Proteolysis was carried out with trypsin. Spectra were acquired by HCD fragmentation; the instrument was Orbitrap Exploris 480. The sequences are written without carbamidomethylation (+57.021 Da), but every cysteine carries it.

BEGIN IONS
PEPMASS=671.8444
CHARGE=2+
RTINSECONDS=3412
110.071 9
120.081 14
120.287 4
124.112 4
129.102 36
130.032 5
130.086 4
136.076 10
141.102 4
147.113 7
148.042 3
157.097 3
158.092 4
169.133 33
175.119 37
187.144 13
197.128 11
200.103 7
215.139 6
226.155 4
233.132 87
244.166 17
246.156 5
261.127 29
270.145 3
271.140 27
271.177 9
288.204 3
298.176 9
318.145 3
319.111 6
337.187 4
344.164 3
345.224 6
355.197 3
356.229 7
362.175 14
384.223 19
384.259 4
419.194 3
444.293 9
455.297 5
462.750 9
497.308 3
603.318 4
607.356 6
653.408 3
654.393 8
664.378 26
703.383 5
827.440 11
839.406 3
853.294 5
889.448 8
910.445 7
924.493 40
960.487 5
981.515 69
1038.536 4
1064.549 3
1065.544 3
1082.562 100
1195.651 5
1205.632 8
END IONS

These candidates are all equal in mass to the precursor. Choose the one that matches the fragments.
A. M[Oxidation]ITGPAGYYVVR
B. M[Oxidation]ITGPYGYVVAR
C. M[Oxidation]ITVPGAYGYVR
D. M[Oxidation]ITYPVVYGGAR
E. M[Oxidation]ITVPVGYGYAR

Candidate B: M[Oxidation]ITGPYGYVVAR.

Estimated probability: 99%
Peak identities:
y10: 1082.56
a2: 233.13
y9: 981.52
y8: 924.49
y1: 175.12
b2: 261.13
y6: 664.38
b3: 362.18
IT-CO internal: 187.14
y7: 827.44
b2-CH4SO: 197.13
Imm-Y: 136.08
y4: 444.29
y8^2: 462.75
b3-CH4SO: 298.18
y5: 607.36
y3: 345.22
IT internal: 215.14
y2: 246.16
y11: 1195.65
y1-NH3: 158.09
b3-H2O: 344.16
y10-NH3: 1065.54
y10-H2O: 1064.55
b4: 419.19
GPY internal: 318.15
b4-CH4SO: 355.20